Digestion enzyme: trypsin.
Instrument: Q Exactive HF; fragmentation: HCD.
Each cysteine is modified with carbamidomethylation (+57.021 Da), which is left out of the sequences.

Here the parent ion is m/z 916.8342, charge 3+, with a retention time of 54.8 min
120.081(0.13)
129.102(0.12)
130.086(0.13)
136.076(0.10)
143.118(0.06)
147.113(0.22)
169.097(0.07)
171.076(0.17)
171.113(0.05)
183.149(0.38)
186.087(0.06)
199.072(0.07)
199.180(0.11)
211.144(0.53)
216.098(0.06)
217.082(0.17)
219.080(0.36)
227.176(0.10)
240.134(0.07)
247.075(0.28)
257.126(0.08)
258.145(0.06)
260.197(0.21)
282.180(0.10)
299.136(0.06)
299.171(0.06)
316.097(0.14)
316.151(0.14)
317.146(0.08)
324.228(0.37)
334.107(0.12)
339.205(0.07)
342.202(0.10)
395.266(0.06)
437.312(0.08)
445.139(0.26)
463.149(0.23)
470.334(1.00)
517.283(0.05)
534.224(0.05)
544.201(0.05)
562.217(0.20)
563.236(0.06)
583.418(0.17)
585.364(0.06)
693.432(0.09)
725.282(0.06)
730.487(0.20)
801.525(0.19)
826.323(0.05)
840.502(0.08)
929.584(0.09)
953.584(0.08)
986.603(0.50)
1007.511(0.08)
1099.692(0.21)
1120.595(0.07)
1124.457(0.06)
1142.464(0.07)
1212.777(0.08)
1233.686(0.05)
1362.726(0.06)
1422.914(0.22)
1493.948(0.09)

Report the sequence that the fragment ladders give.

Precursor: m/z 916.8342; charge: 3+; neutral mass: 2747.481 Da.

Start at 19.018 (water plus a proton) and follow the y series from the C-terminus:
y1 147.113: +128.095 = K
y2 260.197: +113.084 = L/I
y4 470.334: +210.137 = a gap that fits L/I + P (order open)
y5 583.418: +113.084 = L/I
y6 730.487: +147.069 = F
y7 801.525: +71.038 = A
y8 929.584: +128.059 = Q
y9 986.603: +57.019 = G
y10 1099.692: +113.089 = L/I
y11 1212.777: +113.085 = L/I
y13 1422.914: +210.137 = a gap that fits L/I + P (order open)
y14 1493.948: +71.034 = A
From the last y ion to the intact peptide (MH+): 1254.54 = an unassigned stretch

In the b series, reading runs from the N-terminus and begins at a proton (1.007):
b2 247.075: +246.068 = a gap that fits D + M (order open)
b3 334.107: +87.032 = S
b4 463.149: +129.042 = E
b5 562.217: +99.068 = V
b6 725.282: +163.065 = Y
b7 826.323: +101.041 = T
b? 1142.464: +316.141 = a gap that fits C(+57.02) + R (order open)

Given the precursor mass, the b ion at 1142.464 and the y ion at 1493.948 break bonds that are 113.08 apart: L/I

Partial sequence: [246.068]SEVYT[316.141]LA[210.137]LLGQAFL[210.137]LK. Leu and Ile weigh the same, so both are written L.

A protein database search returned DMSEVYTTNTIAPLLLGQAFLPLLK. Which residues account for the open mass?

Gap 246.068 -> DM (246.067)
Gap 316.141 -> TNT (316.138)
Gap 210.137 -> PL (210.137)
Gap 210.137 -> PL (210.137)
Calculated mass 2747.482 Da; observed 2747.481 Da.

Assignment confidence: 98%
Peaks accounted for: y1 (147.113) | y2 (260.197) | y4 (470.334) | y5 (583.418) | y6 (730.487) | y7 (801.525) | y8 (929.584) | y9 (986.603) | y10 (1099.692) | y11 (1212.777) | y13 (1422.914) | y14 (1493.948) | b2 (247.075) | b3 (334.107) | b4 (463.149) | b5 (562.217) | b6 (725.282) | b7 (826.323) | b10 (1142.464) | y1-18 (129.102) | y1-17 (130.086) | b3-18 (316.097) | b4-18 (445.139) | b10-18 (1124.457) | a2 (219.080) | a5 (534.224) | internal LG-28 (143.118) | internal AP (169.097) | internal LG (171.113) | internal PL-28 (183.149) | internal GQ (186.087) | internal SE-18 (199.072) | internal LL-28 (199.180) | internal PL (211.144) | internal TN (216.098) | internal SE (217.082) | internal LL (227.176) | internal GQA (257.126) | internal IAP (282.180) | internal TTN-18 (299.136) | internal LGQ (299.171) | internal SEV (316.151) | internal TTN (317.146) | internal PLL (324.228) | internal IAPL (395.266) | internal PLLL (437.312) | F immonium (120.081) | Y immonium (136.076)